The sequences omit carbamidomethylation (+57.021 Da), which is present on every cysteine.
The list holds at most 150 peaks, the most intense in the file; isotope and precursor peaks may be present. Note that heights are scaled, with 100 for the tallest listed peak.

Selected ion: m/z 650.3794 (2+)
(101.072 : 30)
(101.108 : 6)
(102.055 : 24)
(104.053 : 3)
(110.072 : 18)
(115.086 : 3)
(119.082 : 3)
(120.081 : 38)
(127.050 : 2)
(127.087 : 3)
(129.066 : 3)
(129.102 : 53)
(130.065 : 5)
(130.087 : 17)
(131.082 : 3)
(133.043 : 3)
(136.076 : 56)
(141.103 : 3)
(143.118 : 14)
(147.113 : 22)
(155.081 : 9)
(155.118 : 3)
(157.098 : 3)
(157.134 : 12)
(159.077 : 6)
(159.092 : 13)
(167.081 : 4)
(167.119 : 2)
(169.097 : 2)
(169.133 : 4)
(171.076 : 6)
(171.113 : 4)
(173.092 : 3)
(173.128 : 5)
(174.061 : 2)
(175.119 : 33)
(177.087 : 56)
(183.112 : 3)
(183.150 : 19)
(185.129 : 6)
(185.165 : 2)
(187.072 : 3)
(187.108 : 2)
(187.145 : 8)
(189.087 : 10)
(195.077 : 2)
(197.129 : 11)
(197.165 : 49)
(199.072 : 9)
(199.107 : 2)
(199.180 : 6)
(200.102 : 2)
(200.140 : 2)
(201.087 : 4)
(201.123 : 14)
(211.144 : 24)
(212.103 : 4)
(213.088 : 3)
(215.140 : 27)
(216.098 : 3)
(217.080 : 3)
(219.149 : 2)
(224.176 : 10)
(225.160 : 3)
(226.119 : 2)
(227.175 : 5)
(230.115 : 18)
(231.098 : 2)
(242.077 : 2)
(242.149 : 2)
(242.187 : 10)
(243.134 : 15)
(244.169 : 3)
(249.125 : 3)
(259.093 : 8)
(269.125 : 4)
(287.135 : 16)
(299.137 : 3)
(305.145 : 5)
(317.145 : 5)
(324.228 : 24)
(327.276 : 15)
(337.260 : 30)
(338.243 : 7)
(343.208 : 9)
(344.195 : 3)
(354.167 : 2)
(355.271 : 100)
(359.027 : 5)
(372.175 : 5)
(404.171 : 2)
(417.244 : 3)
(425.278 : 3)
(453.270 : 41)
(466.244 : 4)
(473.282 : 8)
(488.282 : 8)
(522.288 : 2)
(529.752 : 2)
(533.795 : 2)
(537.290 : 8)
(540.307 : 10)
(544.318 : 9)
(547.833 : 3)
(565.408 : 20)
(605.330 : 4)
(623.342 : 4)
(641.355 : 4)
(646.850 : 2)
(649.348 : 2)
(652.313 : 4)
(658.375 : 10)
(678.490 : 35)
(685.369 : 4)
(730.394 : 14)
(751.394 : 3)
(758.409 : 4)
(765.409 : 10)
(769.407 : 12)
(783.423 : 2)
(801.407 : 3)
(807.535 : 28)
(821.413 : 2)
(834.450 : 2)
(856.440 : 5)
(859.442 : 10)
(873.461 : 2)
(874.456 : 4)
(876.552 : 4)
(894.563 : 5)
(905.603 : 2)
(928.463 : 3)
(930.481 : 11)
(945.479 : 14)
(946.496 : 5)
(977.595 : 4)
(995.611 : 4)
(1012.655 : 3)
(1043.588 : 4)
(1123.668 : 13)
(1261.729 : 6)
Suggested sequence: KLIPLLESTQSA - almost certain
Formula: C58H102N14O19
Precursor error: -0.2 ppm
Bonds covered: 8 of 11
Observed mass: 1298.744 Da
Order taken from the database: K1-L2, P4-L5, S11-A12
Marked peaks: 177.087: y2+, 305.145: y3+, 945.479: y9+, 242.187: b2+, 355.271: b3+, 565.408: b5+, 678.490: b6+, 807.535: b7+, 894.563: b8+, 995.611: b9+, 1123.668: b10+, 159.077: y2-H2O+, 287.135: y3-H2O+, 928.463: y9-NH3+, 224.176: b2-H2O+, 225.160: b2-NH3+, 337.260: b3-H2O+, 338.243: b3-NH3+, 876.552: b8-H2O+, 977.595: b9-H2O+, 101.108: a1+, 327.276: a3+, 299.137: STQ-H2O internal, 317.145: STQ internal, 324.228: LIP internal, 453.270: PLLE internal, 101.072: immonium Q, 102.055: immonium E

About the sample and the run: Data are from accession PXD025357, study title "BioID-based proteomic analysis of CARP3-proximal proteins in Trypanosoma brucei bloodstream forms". The material is from Trypanosoma brucei. Conditions of this sample: material: cells; time: bloodstream form. Digestion was done with trypsin. Instrument used: Q Exactive. Where isotope peaks gave a fragment's charge, it was converted to its singly charged m/z.